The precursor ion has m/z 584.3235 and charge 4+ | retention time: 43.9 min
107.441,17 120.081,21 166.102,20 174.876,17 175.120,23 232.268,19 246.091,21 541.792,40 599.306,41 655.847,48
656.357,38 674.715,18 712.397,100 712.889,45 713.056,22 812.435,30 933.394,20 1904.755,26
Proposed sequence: AEIGRGDLVILDQFIDFTRR - 90%
Monoisotopic mass: 2333.2492 Da
Matched intensity: 54%
Bond coverage: 6 of 19
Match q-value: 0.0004
Neutral mass: 2333.265 Da
Residues whose order the peaks leave open: A1-L8, Q13-R19
Assignments:
107.441,17(?) 120.081,21(immonium F) 166.102,20(?) 174.876,17(?) 175.120,23(y1) 232.268,19(?) 246.091,21(?) 541.792,40(y8^2+) 599.306,41(y9^2+) 655.847,48(y10^2+)
656.357,38(?) 674.715,18(?) 712.397,100(y11^2+) 712.889,45(?) 713.056,22(?) 812.435,30(b8) 933.394,20(?) 1904.755,26(?)

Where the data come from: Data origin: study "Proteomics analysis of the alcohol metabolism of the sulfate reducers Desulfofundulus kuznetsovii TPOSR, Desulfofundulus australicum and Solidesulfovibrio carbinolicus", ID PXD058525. Experimental condition: material: cells; genotype: wild type; treatment: electron donor: ethanol; dose: 20 mM; medium: sulfate basal medium with cobalt and vitamin B12; time: mid-exponential phase. Proteins were subjected to digestion with trypsin. Recorded with HCD fragmentation (instrument: Orbitrap Exploris 480).